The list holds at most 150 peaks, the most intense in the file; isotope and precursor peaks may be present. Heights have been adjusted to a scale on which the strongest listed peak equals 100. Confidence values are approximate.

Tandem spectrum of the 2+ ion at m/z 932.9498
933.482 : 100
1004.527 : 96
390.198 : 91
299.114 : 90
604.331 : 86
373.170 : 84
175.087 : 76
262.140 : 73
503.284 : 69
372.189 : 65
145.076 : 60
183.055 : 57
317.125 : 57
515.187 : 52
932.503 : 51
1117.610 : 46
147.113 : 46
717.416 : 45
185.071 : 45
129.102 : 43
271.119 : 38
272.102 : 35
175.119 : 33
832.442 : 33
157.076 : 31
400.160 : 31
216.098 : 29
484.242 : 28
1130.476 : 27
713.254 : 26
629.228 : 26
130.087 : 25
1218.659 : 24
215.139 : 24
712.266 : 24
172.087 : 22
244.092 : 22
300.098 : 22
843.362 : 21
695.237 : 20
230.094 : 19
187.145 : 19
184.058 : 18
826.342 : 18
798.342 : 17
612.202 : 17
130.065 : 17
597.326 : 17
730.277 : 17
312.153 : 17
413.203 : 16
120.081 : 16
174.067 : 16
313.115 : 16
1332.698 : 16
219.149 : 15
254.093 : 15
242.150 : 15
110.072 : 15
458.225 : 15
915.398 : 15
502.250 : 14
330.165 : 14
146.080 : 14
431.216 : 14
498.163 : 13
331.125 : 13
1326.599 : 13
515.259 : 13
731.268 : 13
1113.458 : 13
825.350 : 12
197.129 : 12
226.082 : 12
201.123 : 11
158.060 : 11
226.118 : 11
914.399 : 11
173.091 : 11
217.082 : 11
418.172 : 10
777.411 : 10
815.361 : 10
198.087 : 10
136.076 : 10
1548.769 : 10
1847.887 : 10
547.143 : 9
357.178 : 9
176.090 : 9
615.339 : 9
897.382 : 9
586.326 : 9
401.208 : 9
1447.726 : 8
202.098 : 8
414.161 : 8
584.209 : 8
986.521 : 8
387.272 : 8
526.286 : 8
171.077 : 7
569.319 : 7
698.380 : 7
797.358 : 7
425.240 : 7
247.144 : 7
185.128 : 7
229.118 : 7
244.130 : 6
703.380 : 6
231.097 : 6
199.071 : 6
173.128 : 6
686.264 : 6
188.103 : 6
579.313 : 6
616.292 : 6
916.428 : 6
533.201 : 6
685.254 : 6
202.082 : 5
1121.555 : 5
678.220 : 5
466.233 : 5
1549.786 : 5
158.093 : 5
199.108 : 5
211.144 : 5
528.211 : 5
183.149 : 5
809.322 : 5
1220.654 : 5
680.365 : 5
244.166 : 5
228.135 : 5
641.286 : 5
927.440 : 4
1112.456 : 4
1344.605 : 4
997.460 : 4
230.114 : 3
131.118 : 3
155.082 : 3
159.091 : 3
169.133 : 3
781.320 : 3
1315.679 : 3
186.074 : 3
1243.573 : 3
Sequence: W[Oxidation]NTDNTLATDITIQDK (prob. 75%)
Neutral mass: 1863.885 Da
Peak annotations:
ion	m/z
y1-H2O	129.10
y1-NH3	130.09
y1	147.11
internal AT-H2O	155.08
imm(W)	159.09
internal AT	173.09
a1	175.09
a1 isotope	176.09
internal LA	185.13
internal TL-CO	187.15
internal NT-CO	188.10
internal TL-H2O	197.13
internal NT-H2O	198.09
internal TD-H2O	199.07
internal DI-CO	201.12
internal TL	215.14
internal NT	216.10
internal TD	217.08
internal DI	229.12
internal IQ	242.15
internal QD	244.09
y2-H2O	244.13
y2	262.14
b2-H2O	299.11
b2-NH3	300.10
internal TDI-H2O	312.15
internal NTD-H2O	313.12
b2	317.13
internal TDI	330.17
internal NTD	331.13
internal IQD	357.18
y3-H2O	372.19
y3-NH3	373.17
y3	390.20
b3-H2O	400.16
b3	418.17
internal TDIT	431.22
internal TIQD	458.23
y4	503.28
b4-H2O	515.19
b4	533.20
y5-H2O	586.33
y5	604.33
b5-H2O	629.23
y6	717.42
b6-H2O	730.28
b6-NH3	731.27
y7	832.44
b7-H2O	843.36
b8-H2O	914.40
y9-H2O	986.52
y9	1004.53
y10	1117.61
b10-H2O	1130.48
y11	1218.66
y12-NH3	1315.68
y12	1332.70
b12-H2O	1344.61
y13	1447.73
y14	1548.77

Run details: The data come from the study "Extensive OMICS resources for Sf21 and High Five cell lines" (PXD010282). Species listed for the study: Spodoptera frugiperda and Trichoplusia ni. The sample: strain: Sf21; material: cells; extract: tryptic peptides, high pH reversed-phase prefractionated; method: MaxQuant Andromeda peak list, HCD FTMS. Protease for the digest: trypsin. These are deconvoluted peaks, so an ion of higher charge, the precursor included, can appear at its 1+ m/z.